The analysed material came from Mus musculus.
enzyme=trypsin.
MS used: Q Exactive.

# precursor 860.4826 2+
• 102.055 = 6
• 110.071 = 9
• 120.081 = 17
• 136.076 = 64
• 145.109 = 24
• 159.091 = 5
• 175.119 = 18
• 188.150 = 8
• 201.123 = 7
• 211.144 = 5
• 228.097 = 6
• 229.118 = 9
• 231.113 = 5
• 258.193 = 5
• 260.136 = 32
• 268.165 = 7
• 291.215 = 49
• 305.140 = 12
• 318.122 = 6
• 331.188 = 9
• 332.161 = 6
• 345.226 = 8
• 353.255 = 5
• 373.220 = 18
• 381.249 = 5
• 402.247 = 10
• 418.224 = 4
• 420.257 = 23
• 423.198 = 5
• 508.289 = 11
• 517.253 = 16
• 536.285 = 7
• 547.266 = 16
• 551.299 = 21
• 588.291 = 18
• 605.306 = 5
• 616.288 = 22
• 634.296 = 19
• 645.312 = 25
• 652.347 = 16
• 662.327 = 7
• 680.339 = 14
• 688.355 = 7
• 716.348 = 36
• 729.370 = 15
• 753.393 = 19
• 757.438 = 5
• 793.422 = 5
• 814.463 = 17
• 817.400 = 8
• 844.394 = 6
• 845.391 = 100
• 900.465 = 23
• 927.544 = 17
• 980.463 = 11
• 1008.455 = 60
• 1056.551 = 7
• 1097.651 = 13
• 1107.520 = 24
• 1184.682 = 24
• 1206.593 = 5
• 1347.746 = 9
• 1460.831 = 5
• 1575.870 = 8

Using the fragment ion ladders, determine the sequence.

The precursor at m/z 860.4826 with charge 2+ has a neutral mass of 1718.951 Da.

Series: y; read from: C-terminus; start: water plus a proton (19.018):
y1 175.119: +156.101 = R
y ion 757.438: +582.319 = residues left unassigned
y ion 814.463: +57.025 = G
y ion 927.544: +113.081 = L/I
y ion 1097.651: +170.107 = perhaps A + V, or G + L/I (order unknown)
y ion 1184.682: +87.031 = S
y ion 1347.746: +163.064 = Y
y ion 1460.831: +113.085 = L/I
MH+ minus the last y ion: 259.13 = D with the terminal +144.10

b ladder (N-terminus first), start = proton (1.007):
b1 260.136: +259.129 = D with the terminal +144.10
b2 373.220: +113.084 = L/I
b3 536.285: +163.065 = Y
b5 680.339: +144.054 = perhaps G + S (order unknown)
b6 793.422: +113.083 = L/I

Given the precursor mass, the b ion at 680.339 and the y ion at 1097.651 break bonds that are 57.02 apart: G

What the steps support is [+144.1021]-DLYSGLLG[582.319 Da]R; they leave the rest open. I and L are not distinguished.

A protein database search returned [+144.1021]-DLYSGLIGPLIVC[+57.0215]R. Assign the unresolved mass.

PLIVC[+57.0215] weighs 582.320, for the gap of 582.319.
The whole peptide comes to 1718.951 Da, against 1718.951 measured.

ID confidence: 0.99
Fragment annotation: 136.076 imm. Y, 260.136 b(1), 145.109 tag ion, 1184.682 y(11), 373.220 b(2), 175.119 y(1), 814.463 y(7), 927.544 y(8), 652.347 a(5), 680.339 b(5), 1097.651 y(10), 508.289 a(3), 1347.746 y(12), 345.226 a(2), 268.165 int IGP, 662.327 b(5)-H2O, 536.285 b(3), 318.122 y(2)-NH3, 793.422 b(6), 1460.831 y(13), 605.306 b(4)-H2O, 381.249 int LIGP, 757.438 y(6)